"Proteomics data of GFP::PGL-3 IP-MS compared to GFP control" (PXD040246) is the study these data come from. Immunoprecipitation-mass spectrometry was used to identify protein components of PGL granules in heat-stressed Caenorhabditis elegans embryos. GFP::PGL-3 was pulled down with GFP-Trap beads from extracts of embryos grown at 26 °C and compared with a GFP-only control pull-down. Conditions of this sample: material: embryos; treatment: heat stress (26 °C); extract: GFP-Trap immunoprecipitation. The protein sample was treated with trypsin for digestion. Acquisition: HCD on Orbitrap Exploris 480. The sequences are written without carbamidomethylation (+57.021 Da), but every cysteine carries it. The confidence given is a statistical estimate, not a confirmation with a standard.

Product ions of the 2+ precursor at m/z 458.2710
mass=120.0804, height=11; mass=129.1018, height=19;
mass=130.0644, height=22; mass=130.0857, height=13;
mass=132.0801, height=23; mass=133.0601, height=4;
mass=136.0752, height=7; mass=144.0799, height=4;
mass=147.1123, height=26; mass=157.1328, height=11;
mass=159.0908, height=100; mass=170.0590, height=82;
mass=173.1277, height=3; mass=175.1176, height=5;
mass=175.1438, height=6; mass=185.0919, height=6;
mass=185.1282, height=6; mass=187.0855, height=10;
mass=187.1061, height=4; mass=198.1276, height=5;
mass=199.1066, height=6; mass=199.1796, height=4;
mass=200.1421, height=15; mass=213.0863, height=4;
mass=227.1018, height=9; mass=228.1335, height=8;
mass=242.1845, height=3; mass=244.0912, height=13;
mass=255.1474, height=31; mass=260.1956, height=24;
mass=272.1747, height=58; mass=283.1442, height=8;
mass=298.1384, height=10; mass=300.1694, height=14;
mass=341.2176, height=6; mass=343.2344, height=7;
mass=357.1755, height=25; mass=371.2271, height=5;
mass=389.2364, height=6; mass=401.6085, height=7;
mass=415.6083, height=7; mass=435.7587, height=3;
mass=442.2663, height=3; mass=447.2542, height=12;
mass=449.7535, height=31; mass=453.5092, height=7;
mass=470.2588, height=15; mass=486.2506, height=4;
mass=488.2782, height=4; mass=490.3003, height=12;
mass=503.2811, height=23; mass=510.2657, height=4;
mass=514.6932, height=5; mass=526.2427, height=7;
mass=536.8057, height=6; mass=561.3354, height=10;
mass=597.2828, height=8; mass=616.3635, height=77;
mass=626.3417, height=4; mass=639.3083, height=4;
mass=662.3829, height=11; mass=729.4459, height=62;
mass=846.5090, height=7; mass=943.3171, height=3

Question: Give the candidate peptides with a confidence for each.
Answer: WLINELK (prob. 90%)

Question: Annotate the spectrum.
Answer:
m/z 159.0908: immonium W
m/z 616.3635: y5
m/z 729.4459: y6
m/z 272.1747: a2
m/z 449.7535: parent-NH3 2+
m/z 147.1123: y1
m/z 357.1755: internal INE
m/z 260.1956: y2
m/z 503.2811: y4
m/z 129.1018: y1-H2O
m/z 470.2588: internal LINE
m/z 300.1694: b2
m/z 244.0912: internal NE
m/z 130.0857: y1-NH3
m/z 228.1335: internal IN
m/z 389.2364: y3
m/z 341.2176: internal LIN
m/z 371.2271: y3-H2O
m/z 486.2506: y4-NH3
m/z 639.3083: b5-NH3
m/z 510.2657: b4-NH3
m/z 242.1845: y2-H2O